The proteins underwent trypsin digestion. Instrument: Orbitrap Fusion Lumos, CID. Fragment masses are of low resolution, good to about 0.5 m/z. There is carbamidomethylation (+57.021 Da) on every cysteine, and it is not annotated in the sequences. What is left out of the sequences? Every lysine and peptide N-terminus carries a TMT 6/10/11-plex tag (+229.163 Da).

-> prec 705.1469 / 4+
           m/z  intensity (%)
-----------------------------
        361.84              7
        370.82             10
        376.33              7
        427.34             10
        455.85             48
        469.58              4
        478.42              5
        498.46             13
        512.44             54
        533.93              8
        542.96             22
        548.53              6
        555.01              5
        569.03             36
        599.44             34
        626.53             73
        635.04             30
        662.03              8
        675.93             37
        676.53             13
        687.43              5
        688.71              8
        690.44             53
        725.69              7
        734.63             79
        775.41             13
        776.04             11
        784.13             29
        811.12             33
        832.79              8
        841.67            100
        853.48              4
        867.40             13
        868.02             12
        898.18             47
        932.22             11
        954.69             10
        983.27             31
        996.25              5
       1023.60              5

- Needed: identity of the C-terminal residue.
  Lysine (K).

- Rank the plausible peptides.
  {"NHTSALGLLDVAQALEQNHSLK": "secure, 99%"}

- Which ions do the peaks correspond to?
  {"b_5(2+)": 370.82, "y_1": 376.33, "b_6(2+)": 427.34, "b_7(2+)": 455.85, "y_6(2+)": 478.42, "b_8(2+)": 512.44, "y_7(2+)": 542.96, "b_9(2+)": 569.03, "y_8(2+) or y_14(3+)": 599.44, "b_10(2+)": 626.53, "y_9(2+)": 635.04, "b_11(2+)": 675.93, "y_11(2+)": 734.63, "y_12(2+)": 784.13, "b_14(2+)": 811.12, "y_13(2+)": 841.67, "b_6": 853.48, "b_15(2+)": 867.40, "y_14(2+)": 898.18, "b_16(2+)": 932.22, "y_15(2+)": 954.69, "y_16(2+)": 983.27, "b_17(2+)": 996.25, "b_8": 1023.60}

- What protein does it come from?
  Capping protein, Arp2/3 and myosin-I linker protein 2 (CARMIL2, Q6F5E8), residues 647 to 668.

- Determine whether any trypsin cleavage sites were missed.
  It has none.

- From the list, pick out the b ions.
  b5, b6, b7, b8, b9, b10, b11, b14, b15, b16 and b17.